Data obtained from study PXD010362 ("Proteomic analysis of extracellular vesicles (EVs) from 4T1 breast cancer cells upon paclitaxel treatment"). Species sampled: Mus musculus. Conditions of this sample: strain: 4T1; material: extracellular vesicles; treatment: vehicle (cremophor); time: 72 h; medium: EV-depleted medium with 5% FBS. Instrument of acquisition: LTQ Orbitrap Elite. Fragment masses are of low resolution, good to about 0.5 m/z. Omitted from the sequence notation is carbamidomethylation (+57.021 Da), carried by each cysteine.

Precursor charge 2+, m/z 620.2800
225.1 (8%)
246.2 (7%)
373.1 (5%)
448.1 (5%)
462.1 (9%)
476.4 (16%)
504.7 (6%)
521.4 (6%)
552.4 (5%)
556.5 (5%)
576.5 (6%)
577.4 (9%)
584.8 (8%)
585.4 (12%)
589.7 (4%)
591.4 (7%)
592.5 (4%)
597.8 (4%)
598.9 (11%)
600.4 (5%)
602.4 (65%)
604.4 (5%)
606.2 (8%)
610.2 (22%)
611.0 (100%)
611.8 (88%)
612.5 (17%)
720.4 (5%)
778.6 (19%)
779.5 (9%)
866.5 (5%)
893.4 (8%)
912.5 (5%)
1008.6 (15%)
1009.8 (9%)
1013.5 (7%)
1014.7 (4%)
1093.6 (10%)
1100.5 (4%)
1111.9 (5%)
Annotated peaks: 246.2 y2, 521.4 y4, 778.6 y6, 893.4 y7, 1008.6 y8, 504.7 y8++, 584.8 y9++, 462.1 b4, 866.5 b7, 1093.6 b9, 600.4 y5-H2O, 604.4 b5-H2O, 611.0 prec-H2O++, 779.5 y6 13C
Best candidate: ACDDCPFKVK
P(correct): 99%
Calculated mass: 1238.5424 Da; Error: +2.5 ppm; Bond coverage: 8 of 9; Species: Mus musculus; Order not fixed by the main ion series: C5-P6